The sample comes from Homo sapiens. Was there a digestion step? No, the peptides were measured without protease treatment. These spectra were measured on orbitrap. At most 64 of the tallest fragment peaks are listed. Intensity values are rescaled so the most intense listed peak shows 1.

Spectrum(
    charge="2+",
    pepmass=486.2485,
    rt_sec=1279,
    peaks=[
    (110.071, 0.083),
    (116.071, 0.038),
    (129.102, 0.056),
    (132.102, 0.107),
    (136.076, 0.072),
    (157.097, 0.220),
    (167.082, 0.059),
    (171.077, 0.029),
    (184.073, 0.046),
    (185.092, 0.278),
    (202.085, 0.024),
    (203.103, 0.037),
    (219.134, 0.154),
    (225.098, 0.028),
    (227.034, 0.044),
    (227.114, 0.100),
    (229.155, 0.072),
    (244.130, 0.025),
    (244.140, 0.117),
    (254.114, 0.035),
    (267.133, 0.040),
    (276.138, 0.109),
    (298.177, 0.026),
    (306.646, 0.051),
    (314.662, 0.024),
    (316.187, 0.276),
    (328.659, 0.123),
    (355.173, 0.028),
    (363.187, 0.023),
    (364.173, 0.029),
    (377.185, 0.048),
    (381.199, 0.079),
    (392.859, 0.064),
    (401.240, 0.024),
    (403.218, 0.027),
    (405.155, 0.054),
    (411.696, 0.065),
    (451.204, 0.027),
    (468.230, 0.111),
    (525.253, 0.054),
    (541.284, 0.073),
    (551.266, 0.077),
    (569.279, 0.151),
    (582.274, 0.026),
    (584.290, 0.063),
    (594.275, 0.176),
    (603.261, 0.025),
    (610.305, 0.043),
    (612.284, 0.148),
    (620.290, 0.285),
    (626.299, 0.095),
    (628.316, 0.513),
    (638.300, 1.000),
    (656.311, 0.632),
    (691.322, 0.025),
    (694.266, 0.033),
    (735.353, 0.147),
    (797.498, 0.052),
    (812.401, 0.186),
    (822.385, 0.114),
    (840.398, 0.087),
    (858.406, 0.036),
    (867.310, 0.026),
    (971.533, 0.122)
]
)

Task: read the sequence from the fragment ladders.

The precursor ion at m/z 486.2485 carries charge 2+, so its neutral mass is 970.482 Da.

The y ions, taken from the C-terminus, build up from water plus a proton (19.018):
y1 132.102: +113.084 = L/I
y2 219.134: +87.032 = S
y3 316.187: +97.053 = P
y4 403.218: +87.031 = S
Whole peptide (MH+) minus the last y ion: 568.27 = a stretch of undetermined residues

b ladder as read from the N-terminus, with a proton (1.007) as the base:
b2 244.140: +243.133 = a mass that would fit D + K, or R + S
b3 381.199: +137.059 = H
b4 468.230: +87.031 = S
b5 569.279: +101.049 = T
b6 656.311: +87.032 = S
b8 840.398: +184.087 = a mass that would fit P + S
The whole peptide (MH+ - H2O) lies 113.08 above the last b ion, matching L/I

The steps fix {243.133}HSTSPSL, where a mass stands for residues that they leave open. Read L as L or I.

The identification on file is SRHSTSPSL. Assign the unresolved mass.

243.133 = SR (calculated 243.133)
Whole peptide: calculated 970.483 Da, measured 970.482.

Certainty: 99%
Peak identities: y1 (132.102) | y2 (219.134) | y3 (316.187) | y4 (403.218) | b2 (244.140) | b3 (381.199) | b4 (468.230) | b5 (569.279) | b6 (656.311) | b6^2 (328.659) | b7^2 (377.185) | b8 (840.398) | y3-18 (298.177) | b2-17 (227.114) | b3-18 (363.187) | b3-17 (364.173) | b4-17 (451.204) | b5-18 (551.266) | b5-18^2 (276.138) | b6-18 (638.300) | b7-18 (735.353) | b8-18 (822.385) | b8-18^2 (411.696) | a5 (541.284) | a6 (628.316) | a8 (812.401) | int SP-28 (157.097) | int SP-18 (167.082) | int SP (185.092) | int HS (225.098) | imm(H) (110.071)